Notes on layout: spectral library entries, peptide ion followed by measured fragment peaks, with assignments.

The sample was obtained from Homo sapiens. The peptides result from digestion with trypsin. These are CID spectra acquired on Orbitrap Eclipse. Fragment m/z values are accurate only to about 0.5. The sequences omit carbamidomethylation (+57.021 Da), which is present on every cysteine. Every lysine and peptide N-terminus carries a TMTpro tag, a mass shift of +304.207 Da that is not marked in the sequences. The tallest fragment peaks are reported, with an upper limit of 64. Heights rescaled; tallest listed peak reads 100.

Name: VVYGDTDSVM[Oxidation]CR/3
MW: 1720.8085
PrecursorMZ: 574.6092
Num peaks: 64
335.23 73 y2
371.03 18
401.21 12
404.35 14 b1
419.82 18
433.59 17
442.68 27 y7++
453.11 13
456.32 18
461.24 35
470.19 80 b6++
475.33 56 a2
478.15 17
482.12 100 y3
488.90 26
491.25 25
495.82 12
500.20 12 y8++
503.34 71 b2
517.28 31
518.75 21
519.74 25
523.73 21
527.80 17 b7++
528.67 12
533.27 14
535.01 18
535.96 26
539.17 28
542.71 31
543.79 22
545.15 36
546.49 21
547.45 37
551.93 62
552.99 87
554.21 72
556.71 26
557.50 19
560.91 17
562.42 90 b8-H2O++
563.06 12
565.68 52
567.43 17
597.78 11
601.27 45
611.91 36 b9-H2O++
620.69 15
622.11 18
638.23 12
644.39 12
666.40 47 b3
668.37 81 y5
680.90 13
685.40 17
723.49 25 b4
741.09 12
774.31 40 b11++
780.91 12
783.41 62 y6
784.33 25 y6 isotope
838.59 56 b5
939.51 15 b6
1123.29 13
Estimated confidence: confident, 99%